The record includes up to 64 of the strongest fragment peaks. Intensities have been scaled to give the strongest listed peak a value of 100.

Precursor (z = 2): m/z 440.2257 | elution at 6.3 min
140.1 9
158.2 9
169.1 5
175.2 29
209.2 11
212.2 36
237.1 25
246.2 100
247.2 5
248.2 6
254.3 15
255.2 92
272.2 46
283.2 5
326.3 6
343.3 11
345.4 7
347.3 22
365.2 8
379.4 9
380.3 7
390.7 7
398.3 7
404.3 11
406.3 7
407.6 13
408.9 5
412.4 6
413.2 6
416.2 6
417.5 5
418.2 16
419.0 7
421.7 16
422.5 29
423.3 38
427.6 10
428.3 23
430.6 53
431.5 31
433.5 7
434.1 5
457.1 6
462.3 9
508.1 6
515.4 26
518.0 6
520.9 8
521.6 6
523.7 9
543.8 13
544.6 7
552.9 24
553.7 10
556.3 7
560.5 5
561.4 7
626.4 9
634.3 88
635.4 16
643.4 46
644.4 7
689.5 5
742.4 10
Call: HVQPGDAR 0.99
PTMs: none; Calculated monoisotopic mass: 878.4359 Da; Intensity explained: 37%; Backbone bonds with an ion: 6 of 7; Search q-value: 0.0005; Order not fixed by the main ion series: G5-D6
Annotated peaks: y1+ (175.2); y2+ (246.2); y4+ (418.2); y5+ (515.4); y6+ (643.4); y7+ (742.4); b2+ (237.1); b3+ (365.2); b4+ (462.3); b6+ (634.3); y1-NH3+ (158.2); y3-H2O+ (343.3); a2+ (209.2); b6+ M+1 (635.4); y6+ M+1 (644.4)

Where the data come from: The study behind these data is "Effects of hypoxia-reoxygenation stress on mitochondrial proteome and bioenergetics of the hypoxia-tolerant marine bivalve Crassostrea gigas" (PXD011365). Species of origin: Magallana gigas. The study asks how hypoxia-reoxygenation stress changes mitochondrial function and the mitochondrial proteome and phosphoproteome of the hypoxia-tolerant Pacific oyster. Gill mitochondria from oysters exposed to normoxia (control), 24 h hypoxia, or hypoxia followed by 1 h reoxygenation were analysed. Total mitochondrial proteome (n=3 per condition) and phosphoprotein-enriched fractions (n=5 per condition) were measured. Conditions of this sample: material: gill mitochondria. The proteins had been digested by trypsin. Fragmentation was done with CID. Expect fragment mass errors of up to 0.5 m/z.